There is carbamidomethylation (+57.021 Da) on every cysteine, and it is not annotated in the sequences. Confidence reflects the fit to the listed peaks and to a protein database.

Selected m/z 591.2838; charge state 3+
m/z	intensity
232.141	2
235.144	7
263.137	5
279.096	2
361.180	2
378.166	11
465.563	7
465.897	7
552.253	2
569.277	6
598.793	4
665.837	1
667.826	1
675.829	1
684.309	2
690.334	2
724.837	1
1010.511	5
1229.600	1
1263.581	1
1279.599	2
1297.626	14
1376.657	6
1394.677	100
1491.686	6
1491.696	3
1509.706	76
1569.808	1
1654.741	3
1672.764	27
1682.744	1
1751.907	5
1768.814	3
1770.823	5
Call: VYDPTGEGIRDAHEGR
ID confidence: 0.99
Mass error: +0.6 ppm | Matched intensity: 90% | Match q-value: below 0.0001 | From protein: Poly(A) polymerase/tRNA-nucleotidyltransferase (CCNA_00413, A0A0H3C6S6) | Order not fixed by the main ion series: G6-E7, G8-R10, A12-H13, G15-R16
Labelled peaks: {"232.141": "y2", "235.144": "a2", "263.137": "b2", "279.096": "int YD", "361.180": "y3", "378.166": "b3", "465.563": "y13^3", "465.897": "y13^3 13C", "552.253": "y5-17", "569.277": "y5", "598.793": "y11^2", "684.309": "y6", "1010.511": "y9", "1297.626": "y12", "1376.657": "y13-18", "1394.677": "y13", "1491.696": "y14-18", "1509.706": "y14", "1654.741": "y15-18", "1672.764": "y15"}

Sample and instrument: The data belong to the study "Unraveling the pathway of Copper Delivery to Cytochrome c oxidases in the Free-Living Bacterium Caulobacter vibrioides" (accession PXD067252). The sample was taken from Caulobacter vibrioides NA1000. Conditions of this sample: strain: NA1000; material: whole cells. The protease used was trypsin. Data were collected on timsTOF Pro.